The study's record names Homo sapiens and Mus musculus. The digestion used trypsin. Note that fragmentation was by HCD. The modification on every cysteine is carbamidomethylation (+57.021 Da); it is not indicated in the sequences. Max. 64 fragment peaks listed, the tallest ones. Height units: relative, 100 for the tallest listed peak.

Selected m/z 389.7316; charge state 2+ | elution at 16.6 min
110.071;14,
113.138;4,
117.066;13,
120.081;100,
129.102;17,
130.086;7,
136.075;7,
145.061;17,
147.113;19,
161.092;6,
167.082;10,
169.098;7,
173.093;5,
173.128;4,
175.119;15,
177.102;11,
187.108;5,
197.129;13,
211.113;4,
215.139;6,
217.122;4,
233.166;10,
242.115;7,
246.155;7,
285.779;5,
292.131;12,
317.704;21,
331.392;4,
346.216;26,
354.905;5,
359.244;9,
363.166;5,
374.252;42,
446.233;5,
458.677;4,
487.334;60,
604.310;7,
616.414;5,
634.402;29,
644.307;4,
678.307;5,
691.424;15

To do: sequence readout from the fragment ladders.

The 2+ precursor at m/z 389.7316 corresponds to a neutral mass of 777.449 Da.

y ladder as read from the C-terminus, with water plus a proton (19.018) as the base:
y1 147.113: +128.095 = K
y3 374.252: +227.139 = possibly A + R, or L/I + N, or Q + V (order not shown)
y4 487.334: +113.082 = L/I
y5 634.402: +147.068 = F
y6 691.424: +57.022 = G
From the end of the y ladder to the whole peptide (MH+): 87.03 = S

The b series goes from the N-terminus, and its starting value is a proton (1.007):
b2 145.061: +144.054 = possibly G + S (order not shown)
b3 292.131: +147.070 = F

These singly charged ions give only part of the sequence: SGFL{227.139}K. Read L as L or I.

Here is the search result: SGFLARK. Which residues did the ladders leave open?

227.139 = AR (calculated 227.138)
Whole peptide: calculated 777.450 Da, measured 777.449.

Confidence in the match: very strong
Peak identities:
120.081: Imm-F
487.334: y4+
374.252: y3+
634.402: y5+
346.216: y6++
317.704: y5++
147.113: y1+
129.102: y1-H2O+
145.061: b2+
691.424: y6+
117.066: a2+
292.131: b3+
130.086: y1-NH3+